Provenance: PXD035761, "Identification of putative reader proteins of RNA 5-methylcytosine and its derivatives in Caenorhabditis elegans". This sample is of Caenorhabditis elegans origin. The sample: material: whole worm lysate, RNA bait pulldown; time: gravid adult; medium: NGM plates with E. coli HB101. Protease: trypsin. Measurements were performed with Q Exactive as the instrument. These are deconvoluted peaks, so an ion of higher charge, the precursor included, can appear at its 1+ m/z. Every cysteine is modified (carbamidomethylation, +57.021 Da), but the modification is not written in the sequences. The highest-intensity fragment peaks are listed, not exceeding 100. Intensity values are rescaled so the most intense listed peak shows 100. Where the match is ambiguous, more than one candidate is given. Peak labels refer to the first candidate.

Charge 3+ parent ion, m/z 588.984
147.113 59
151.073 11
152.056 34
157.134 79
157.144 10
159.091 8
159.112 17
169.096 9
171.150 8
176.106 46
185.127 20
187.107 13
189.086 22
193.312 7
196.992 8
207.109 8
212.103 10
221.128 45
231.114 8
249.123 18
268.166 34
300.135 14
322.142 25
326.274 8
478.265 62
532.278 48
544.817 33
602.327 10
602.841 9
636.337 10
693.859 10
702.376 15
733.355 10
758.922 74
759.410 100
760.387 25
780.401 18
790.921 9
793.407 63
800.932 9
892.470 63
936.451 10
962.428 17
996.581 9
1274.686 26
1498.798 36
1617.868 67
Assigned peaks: [(758.922, "y13^2"), (1617.868, "y14"), (147.113, "y1"), (221.128, "a2"), (1498.798, "y13-H2O"), (544.817, "y9^2"), (1274.686, "y11"), (760.387, "b13^2"), (249.123, "b2"), (702.376, "y12^2"), (602.327, "y10^2"), (693.859, "y12-NH3^2"), (800.932, "y14-NH3^2"), (159.091, "Imm-W"), (231.114, "b2-H2O")]
Rank 1: FTLEAN[+0.9840]GRRWSTVVK
Chance of being right: 0.98
Mods: deamidation on N6; Calculated monoisotopic mass: 1763.9319 Da; Intensity explained: 35%; Organism: Caenorhabditis elegans; Measured neutral mass: 1763.930 Da; Stretches of unproven order: G7-V13